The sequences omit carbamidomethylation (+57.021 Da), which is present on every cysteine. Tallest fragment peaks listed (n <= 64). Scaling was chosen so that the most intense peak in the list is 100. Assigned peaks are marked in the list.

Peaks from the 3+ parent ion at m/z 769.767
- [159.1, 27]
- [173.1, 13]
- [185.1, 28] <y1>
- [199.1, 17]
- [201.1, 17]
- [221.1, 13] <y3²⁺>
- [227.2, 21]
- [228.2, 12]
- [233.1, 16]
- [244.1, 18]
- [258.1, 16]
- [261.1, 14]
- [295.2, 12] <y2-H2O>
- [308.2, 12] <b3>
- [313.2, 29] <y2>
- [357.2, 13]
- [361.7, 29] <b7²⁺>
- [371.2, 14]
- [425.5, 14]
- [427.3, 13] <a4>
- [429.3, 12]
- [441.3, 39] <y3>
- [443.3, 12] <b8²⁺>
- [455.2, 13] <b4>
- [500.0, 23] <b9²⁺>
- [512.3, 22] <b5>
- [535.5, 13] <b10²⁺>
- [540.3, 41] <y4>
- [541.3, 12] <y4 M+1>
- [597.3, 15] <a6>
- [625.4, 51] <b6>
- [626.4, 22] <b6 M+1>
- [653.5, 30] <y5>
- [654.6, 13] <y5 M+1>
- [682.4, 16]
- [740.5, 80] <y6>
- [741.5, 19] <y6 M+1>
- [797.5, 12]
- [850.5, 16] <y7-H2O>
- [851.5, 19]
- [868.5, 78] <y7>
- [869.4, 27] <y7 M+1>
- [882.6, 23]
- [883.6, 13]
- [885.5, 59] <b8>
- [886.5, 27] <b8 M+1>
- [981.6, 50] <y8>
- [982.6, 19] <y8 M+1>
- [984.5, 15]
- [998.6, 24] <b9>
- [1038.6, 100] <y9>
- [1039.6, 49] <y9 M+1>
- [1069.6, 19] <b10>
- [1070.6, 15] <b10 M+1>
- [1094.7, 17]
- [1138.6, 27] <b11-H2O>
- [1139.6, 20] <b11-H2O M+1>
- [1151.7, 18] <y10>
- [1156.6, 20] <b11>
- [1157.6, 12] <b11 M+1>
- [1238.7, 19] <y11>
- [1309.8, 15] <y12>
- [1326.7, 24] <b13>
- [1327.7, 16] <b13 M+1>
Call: AVHFGLPYLASLGIQSLVQQR[Label:13C(6)15N(4)] 99%
Mods: a heavy SILAC label on R21 | Molecular formula: C100[13C]6H169N25[15N]4O28 | Monoisotopic mass: 2306.2775 Da | Bonds covered: 18 of 20 | Source protein: Anaphase-promoting complex subunit 5 (ANAPC5, Q9UJX4) | Taxon: Homo sapiens | Observed mass: 2306.279 Da

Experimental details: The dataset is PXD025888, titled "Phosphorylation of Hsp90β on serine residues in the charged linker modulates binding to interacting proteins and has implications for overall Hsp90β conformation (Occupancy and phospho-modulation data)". Taxonomy: Homo sapiens. These spectra were measured on Orbitrap Fusion. The fragment scans are low resolution (about ±0.5 m/z).